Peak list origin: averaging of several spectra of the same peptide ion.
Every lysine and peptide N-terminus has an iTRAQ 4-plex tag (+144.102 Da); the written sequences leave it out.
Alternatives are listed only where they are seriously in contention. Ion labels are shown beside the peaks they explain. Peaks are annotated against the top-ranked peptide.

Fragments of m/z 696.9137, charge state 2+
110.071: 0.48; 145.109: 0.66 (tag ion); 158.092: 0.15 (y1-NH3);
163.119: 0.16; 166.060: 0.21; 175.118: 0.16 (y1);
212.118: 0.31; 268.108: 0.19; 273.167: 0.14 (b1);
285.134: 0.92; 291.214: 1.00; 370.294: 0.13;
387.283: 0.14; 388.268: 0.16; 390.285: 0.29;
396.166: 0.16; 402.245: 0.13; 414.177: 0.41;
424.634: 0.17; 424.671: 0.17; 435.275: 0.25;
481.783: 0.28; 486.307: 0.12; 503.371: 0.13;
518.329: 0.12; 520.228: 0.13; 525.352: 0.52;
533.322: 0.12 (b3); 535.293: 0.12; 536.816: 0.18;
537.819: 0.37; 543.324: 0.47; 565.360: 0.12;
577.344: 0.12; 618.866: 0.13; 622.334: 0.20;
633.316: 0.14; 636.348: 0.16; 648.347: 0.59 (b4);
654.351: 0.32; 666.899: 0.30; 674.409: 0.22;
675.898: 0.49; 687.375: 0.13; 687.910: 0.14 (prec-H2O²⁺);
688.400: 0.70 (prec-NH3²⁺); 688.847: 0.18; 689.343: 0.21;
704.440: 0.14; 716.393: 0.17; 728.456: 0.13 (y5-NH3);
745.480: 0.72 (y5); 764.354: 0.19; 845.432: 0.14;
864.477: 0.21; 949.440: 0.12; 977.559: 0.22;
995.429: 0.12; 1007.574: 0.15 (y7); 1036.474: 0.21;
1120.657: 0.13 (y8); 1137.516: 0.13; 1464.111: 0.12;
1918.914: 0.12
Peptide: QLFDNAIKR
Confidence: 0.99
Modifications: only the fixed ones; Chemical formula: C57[13C]6H105N17[15N]2O16; Calculated monoisotopic mass: 1391.8129 Da

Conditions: The sample was obtained from Plasmodium falciparum. Fragmentation | HCD.